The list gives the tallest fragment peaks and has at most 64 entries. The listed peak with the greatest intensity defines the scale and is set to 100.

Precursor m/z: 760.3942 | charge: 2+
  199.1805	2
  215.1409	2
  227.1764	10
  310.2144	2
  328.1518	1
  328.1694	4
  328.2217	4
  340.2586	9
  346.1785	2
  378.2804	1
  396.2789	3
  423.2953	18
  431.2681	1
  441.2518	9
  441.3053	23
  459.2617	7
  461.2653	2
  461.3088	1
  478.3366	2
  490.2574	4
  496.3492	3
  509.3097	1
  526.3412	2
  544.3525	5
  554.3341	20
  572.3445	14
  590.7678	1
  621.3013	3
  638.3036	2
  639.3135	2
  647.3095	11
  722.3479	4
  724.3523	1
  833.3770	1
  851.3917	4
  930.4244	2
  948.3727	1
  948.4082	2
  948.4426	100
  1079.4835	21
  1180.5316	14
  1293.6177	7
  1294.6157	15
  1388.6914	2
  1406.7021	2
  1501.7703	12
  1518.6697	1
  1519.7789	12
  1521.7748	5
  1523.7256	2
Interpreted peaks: 490.2574: y4, 621.3013: y5, 722.3479: y6, 851.3917: y7, 948.4426: y8, 1079.4835: y9, 1180.5316: y10, 590.7678: y10++, 1293.6177: y11, 647.3095: y11++, 1406.7021: y12, 227.1764: b2, 340.2586: b3, 441.3053: b4, 572.3445: b5, 833.3770: y7-H2O, 930.4244: y8-H2O, 638.3036: y11-H2O++, 1388.6914: y12-H2O, 423.2953: b4-H2O, 554.3341: b5-H2O, 199.1805: a2, 544.3525: a5, 1519.7789: prec, 310.2144: internal-ILT-H2O, 328.1518: internal-PET, 328.1694: internal-LTM-H2O, 328.2217: internal-ILT, 346.1785: internal-LTM, 459.2617: internal-ILTM
Best hit: IILTMPETMSVER
Probability: 99%
Modified residues: none | Chemical formula: C65H114N16O21S2 | Calculated mass: 1518.7786 Da | Error: -3.1 ppm | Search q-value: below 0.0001 | Protein match: Cysteine synthase (Amuc_2014, B2UP53) | Protein positions: 92-104 | Protein's organism: Akkermansia muciniphila | Precursor neutral mass: 1518.774 Da

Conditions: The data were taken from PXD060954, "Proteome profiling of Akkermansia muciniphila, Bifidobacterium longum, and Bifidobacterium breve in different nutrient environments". The sample is from Akkermansia muciniphila ATCC BAA-835. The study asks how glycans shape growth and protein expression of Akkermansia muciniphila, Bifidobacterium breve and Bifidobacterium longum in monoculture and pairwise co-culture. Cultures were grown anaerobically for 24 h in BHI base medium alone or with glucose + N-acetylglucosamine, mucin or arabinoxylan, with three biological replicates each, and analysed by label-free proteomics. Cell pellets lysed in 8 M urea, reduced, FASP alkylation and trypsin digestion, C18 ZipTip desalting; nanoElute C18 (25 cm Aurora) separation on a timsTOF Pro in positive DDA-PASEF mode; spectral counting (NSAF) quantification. The sample: strain: ATCC BAA-835; treatment: monoculture; medium: BHI base medium; material: cell pellet; time: 24 h. Proteins were proteolysed with trypsin. Mass spectrometer: timsTOF Pro.